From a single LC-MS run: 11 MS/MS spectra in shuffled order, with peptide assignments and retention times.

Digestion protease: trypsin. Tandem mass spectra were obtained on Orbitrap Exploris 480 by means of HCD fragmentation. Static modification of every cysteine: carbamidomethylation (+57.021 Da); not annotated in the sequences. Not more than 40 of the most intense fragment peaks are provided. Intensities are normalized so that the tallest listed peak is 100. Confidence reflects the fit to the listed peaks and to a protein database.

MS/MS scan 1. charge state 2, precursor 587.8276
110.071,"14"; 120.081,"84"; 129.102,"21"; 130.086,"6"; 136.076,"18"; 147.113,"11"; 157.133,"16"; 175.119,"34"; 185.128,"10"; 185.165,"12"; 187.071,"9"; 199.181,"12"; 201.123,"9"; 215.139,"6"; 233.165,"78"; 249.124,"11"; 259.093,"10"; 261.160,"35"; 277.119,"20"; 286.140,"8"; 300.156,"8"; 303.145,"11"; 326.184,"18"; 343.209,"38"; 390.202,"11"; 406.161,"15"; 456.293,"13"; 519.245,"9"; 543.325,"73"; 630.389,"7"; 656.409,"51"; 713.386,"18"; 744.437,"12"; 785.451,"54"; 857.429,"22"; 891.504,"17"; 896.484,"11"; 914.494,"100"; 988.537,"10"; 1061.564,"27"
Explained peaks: immonium F (120.08) | y1 (175.12) | IS internal (201.12) | a2 (233.17) | FE-CO internal (249.12) | EE internal (259.09) | b2 (261.16) | FE internal (277.12) | y3-NH3 (326.18) | y3 (343.21) | b3 (390.20) | FEE internal (406.16) | y4 (456.29) | b4 (519.25) | y5 (543.33) | y6 (656.41) | y7 (785.45) | y8-H2O (896.48) | y8 (914.49) | y9 (1061.56)
ID: IFEEISIPAR (confidence 0.99)
RT (min): 60.6

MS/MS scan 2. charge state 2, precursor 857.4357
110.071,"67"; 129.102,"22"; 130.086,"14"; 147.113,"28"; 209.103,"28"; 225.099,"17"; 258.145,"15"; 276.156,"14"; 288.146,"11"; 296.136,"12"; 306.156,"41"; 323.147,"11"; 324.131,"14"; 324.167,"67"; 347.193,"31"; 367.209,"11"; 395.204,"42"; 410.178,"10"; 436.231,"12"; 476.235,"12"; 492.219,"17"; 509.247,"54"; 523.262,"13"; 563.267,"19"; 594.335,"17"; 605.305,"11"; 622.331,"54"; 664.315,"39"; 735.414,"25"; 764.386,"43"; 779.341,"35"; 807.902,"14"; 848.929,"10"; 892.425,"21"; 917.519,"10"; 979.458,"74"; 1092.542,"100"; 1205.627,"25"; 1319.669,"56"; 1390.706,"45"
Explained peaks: immonium H (110.07) | y1-H2O (129.10) | y1-NH3 (130.09) | y1 (147.11) | HA internal (209.10) | SH internal (225.10) | y2-H2O (258.15) | y2 (276.16) | SHA internal (296.14) | b3-H2O (306.16) | HAN internal (323.15) | b3 (324.17) | y3 (347.19) | a4 (367.21) | b4 (395.20) | SHAN internal (410.18) | HANI internal (436.23) | y4 (476.24) | b5-NH3 (492.22) | b5 (509.25) | y5 (563.27) | a6 (594.34) | b6-NH3 (605.31) | b6 (622.33) | y6 (664.32) | b7 (735.41) | y14²⁺ (764.39) | y7 (779.34) | y15²⁺ (807.90) | precursor-NH3²⁺ (848.93) | y8 (892.43) | b9-H2O (917.52) | y9 (979.46) | y10 (1092.54) | y11 (1205.63) | y12 (1319.67) | y13 (1390.71)
ID: VSHANILSIDTSEAEK (confidence 0.99)
RT (min): 52.1

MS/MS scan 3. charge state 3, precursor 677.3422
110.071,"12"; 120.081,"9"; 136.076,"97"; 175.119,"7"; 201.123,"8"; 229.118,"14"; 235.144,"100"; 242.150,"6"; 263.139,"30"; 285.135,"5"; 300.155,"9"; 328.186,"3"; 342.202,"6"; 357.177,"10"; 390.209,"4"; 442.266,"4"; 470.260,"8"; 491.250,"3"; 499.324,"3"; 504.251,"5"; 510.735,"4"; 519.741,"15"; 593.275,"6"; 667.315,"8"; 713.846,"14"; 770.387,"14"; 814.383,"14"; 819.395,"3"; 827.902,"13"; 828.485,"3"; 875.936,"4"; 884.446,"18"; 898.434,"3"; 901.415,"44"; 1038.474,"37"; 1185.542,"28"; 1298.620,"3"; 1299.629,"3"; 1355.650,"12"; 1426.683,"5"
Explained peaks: immonium H (110.07) | immonium F (120.08) | immonium Y (136.08) | y1 (175.12) | LD-CO internal (201.12) | LD internal (229.12) | a2 (235.14) | LAG internal (242.15) | b2 (263.14) | FH internal (285.14) | DLA internal (300.16) | VLD internal (328.19) | LDL internal (342.20) | DLAG internal (357.18) | y3 (390.21) | b4 (491.25) | y4 (504.25) | y8-H2O²⁺ (510.74) | y8²⁺ (519.74) | y9²⁺ (593.28) | y5 (667.32) | y12²⁺ (713.85) | y13²⁺ (770.39) | y6 (814.38) | y14-NH3²⁺ (819.40) | y14²⁺ (827.90) | y15-NH3²⁺ (875.94) | y15²⁺ (884.45) | y7 (901.42) | y8 (1038.47) | y9 (1185.54) | y10 (1298.62) | y10 isotope (1299.63) | y11 (1355.65) | y12 (1426.68)
ID: YVLDLAGLFHSFYNSQR (confidence 0.99)
RT (min): 75.2

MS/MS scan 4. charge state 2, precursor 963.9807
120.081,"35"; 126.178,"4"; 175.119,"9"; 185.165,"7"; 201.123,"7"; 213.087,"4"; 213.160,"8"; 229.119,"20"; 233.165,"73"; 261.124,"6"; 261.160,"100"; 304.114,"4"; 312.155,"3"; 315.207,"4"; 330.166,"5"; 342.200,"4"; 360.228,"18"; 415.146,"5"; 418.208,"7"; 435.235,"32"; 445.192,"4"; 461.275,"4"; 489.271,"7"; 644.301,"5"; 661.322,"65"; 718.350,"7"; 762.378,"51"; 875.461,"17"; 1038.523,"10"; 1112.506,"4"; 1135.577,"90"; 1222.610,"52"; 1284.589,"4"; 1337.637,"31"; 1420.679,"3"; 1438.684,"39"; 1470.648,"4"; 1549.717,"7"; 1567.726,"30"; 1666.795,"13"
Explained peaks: immonium F (120.08) | y1 (175.12) | LV-CO internal (185.17) | VE-CO internal (201.12) | LV internal (213.16) | VE internal (229.12) | a2 (233.17) | PY internal (261.12) | b2 (261.16) | TDS internal (304.11) | VET-H2O internal (312.16) | VET internal (330.17) | LVE internal (342.20) | b3 (360.23) | y3-NH3 (418.21) | y3 (435.24) | VETD internal (445.19) | a4 (461.28) | b4 (489.27) | y5-NH3 (644.30) | y6 (762.38) | y7 (875.46) | y8 (1038.52) | y9 (1135.58) | y10 (1222.61) | y11 (1337.64) | y12-H2O (1420.68) | y12 (1438.68) | y13-H2O (1549.72) | y13 (1567.73) | y14 (1666.80)
ID: FLVETDSPYLTPEPYR (confidence 0.99)
RT (min): 65.1

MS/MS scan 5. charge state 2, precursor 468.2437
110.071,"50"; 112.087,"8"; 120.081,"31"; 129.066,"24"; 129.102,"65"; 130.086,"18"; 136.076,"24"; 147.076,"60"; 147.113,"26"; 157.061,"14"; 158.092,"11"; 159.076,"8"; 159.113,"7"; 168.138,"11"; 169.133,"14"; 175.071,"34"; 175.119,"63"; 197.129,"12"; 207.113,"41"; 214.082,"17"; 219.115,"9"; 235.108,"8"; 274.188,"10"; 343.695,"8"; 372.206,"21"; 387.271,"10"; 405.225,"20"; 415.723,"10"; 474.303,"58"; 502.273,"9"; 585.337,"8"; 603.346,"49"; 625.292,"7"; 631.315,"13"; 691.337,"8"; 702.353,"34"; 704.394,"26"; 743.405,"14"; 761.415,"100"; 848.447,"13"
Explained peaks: immonium R-NH3 (112.09) | a2 (147.08) | b2-H2O (157.06) | y1-NH3 (158.09) | GT internal (159.08) | b2 (175.07) | y1 (175.12) | b3-H2O (214.08) | y2 (274.19) | y6-H2O²⁺ (343.70) | y7-H2O²⁺ (372.21) | y3 (387.27) | y8-H2O²⁺ (415.72) | y4 (474.30) | y5-H2O (585.34) | y5 (603.35) | y6 (704.39) | y7-H2O (743.41) | y7 (761.42) | y8 (848.45)
ID: SSGTESLVR (confidence 0.99)
RT (min): 39.0

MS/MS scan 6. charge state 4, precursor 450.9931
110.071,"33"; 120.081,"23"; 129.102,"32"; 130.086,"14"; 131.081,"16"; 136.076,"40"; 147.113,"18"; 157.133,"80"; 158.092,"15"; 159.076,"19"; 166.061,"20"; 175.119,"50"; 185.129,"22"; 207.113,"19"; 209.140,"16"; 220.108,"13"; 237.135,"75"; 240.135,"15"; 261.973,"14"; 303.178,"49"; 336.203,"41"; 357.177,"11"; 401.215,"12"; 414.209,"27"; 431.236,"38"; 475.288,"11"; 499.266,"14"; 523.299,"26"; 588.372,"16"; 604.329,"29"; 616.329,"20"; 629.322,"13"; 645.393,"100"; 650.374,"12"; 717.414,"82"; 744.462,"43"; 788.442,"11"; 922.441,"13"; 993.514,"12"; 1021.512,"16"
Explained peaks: immonium H (110.07) | immonium F (120.08) | immonium Y (136.08) | y1-NH3 (158.09) | y1 (175.12) | a2 (209.14) | b2 (237.14) | y3 (303.18) | b3 (336.20) | y4-NH3 (414.21) | y4 (431.24) | b4 (499.27) | y9²⁺ (523.30) | y11²⁺ (616.33) | b11²⁺ (629.32) | y7 (788.44)
ID: VHVYAGETRPFLQGAR (confidence 0.99)
RT (min): 49.7

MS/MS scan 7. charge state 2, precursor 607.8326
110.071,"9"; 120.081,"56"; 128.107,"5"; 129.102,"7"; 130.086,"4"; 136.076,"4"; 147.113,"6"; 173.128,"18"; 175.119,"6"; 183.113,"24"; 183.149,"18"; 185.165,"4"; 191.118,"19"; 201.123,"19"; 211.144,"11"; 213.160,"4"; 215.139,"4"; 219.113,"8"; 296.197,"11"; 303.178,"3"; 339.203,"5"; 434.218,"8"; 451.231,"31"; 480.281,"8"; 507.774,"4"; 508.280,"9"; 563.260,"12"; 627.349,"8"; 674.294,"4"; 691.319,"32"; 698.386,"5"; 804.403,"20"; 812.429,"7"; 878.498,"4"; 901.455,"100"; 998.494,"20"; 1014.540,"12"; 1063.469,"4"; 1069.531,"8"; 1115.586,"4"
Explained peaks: a2 (173.13) | y1 (175.12) | b2-H2O (183.11) | LP-CO internal (183.15) | b2 (201.12) | LP internal (211.14) | TL internal (215.14) | b3-H2O (296.20) | y3 (303.18) | PLQ internal (339.20) | y4 (434.22) | y8²⁺ (451.23) | y9²⁺ (507.77) | y5 (563.26) | y6-NH3 (674.29) | y6 (691.32) | y7 (804.40) | y8 (901.46) | y9 (1014.54) | y10 (1115.59)
ID: VTLPLQEMGAR (confidence 0.99)
RT (min): 59.9

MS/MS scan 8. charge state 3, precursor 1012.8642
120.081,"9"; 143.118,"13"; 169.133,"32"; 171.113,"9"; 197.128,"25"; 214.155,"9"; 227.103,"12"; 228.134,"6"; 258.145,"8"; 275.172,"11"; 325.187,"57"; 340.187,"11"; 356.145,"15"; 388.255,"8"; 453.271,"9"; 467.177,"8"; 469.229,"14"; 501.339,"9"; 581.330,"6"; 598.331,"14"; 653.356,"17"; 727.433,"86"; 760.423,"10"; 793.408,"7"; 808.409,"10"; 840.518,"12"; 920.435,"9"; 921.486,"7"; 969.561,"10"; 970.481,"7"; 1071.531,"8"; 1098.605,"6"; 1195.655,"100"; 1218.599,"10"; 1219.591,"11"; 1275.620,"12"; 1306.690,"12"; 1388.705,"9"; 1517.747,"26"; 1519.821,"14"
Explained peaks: immonium F (120.08) | a2 (143.12) | PV-CO internal (169.13) | b2 (171.11) | PV internal (197.13) | EP internal (227.10) | VQ internal (228.13) | y2-NH3 (258.15) | y2 (275.17) | PVQ internal (325.19) | LEP internal (340.19) | PEE internal (356.15) | y3 (388.26) | IPEL internal (453.27) | PEEI internal (469.23) | y4 (501.34) | PELIQ internal (581.33) | y11-H2O²⁺ (653.36) | y6 (727.43) | y13²⁺ (760.42) | y7 (840.52) | y8 (969.56) | b9 (970.48) | b10 (1071.53) | y9 (1098.61) | y10 (1195.66) | b11 (1218.60) | b12 (1275.62) | y11-NH3 (1306.69) | b13 (1388.71) | b14 (1517.75)
ID: GLQGLEDKETFGLEPVQPEEIPELIQK (confidence 0.98)
RT (min): 70.7

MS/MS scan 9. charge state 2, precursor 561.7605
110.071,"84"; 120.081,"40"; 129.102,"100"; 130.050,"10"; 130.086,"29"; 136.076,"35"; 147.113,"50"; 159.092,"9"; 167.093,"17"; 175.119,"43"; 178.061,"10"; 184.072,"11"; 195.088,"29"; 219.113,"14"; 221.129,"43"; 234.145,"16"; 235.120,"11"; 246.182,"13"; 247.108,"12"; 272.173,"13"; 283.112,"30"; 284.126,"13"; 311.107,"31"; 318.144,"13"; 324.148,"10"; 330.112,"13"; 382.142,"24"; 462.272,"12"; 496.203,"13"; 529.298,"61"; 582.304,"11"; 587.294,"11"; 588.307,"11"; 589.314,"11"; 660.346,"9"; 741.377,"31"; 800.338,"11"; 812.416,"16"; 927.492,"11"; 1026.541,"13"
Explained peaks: y1-H2O (129.10) | y1-NH3 (130.09) | immonium Y (136.08) | y1 (147.11) | y2 (246.18) | b2-CH4SO (247.11) | a2 (283.11) | APD internal (284.13) | b2 (311.11) | b3-CH4SO (318.14) | b3 (382.14) | PDPAD internal (496.20) | y5 (529.30) | y7 (741.38) | y8 (812.42)
ID: M(+15.99)YAPDPADVK (confidence 0.99)
RT (min): 45.5

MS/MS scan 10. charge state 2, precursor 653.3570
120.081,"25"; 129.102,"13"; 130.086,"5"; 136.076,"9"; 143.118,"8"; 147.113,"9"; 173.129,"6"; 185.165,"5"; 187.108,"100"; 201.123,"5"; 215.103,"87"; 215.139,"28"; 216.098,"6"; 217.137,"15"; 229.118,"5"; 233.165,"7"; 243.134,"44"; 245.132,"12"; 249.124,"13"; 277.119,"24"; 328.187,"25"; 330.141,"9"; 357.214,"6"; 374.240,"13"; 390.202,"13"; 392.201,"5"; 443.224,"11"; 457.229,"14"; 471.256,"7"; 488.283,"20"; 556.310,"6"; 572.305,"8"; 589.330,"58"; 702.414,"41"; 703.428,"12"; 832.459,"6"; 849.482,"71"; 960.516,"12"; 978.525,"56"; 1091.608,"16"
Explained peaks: immonium F (120.08) | y1-H2O (129.10) | y1-NH3 (130.09) | y1 (147.11) | a2 (187.11) | b2 (215.10) | IT internal (215.14) | TN internal (216.10) | IE internal (243.13) | EF-CO internal (249.12) | EF internal (277.12) | b3 (328.19) | TNN internal (330.14) | y3-NH3 (357.21) | y3 (374.24) | IEF internal (390.20) | ITNN internal (443.22) | b4 (457.23) | y4-NH3 (471.26) | y4 (488.28) | y5-NH3 (572.31) | y5 (589.33) | y6 (702.41) | y7-NH3 (832.46) | y7 (849.48) | y8-H2O (960.52) | y8 (978.53) | y9 (1091.61)
ID: DVIEFITNNLK (confidence 0.99)
RT (min): 73.1

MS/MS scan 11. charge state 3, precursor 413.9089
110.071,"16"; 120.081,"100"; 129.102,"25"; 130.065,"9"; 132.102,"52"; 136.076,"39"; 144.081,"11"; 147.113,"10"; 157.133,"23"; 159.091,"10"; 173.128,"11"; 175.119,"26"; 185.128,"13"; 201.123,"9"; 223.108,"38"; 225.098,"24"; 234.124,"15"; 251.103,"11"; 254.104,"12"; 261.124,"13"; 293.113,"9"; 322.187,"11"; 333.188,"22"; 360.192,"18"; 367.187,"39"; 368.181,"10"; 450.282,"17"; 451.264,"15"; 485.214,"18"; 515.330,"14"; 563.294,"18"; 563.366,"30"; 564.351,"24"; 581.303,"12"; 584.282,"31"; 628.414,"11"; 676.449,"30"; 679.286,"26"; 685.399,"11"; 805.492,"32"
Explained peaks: immonium F (120.08) | y1-H2O (129.10) | immonium Y (136.08) | y1 (147.11) | a2 (157.13) | b2 (185.13) | y3 (450.28) | y4 (563.37) | y5 (676.45) | y6 (805.49)
ID: LASYEILFRK (confidence 0.99)
RT (min): 58.6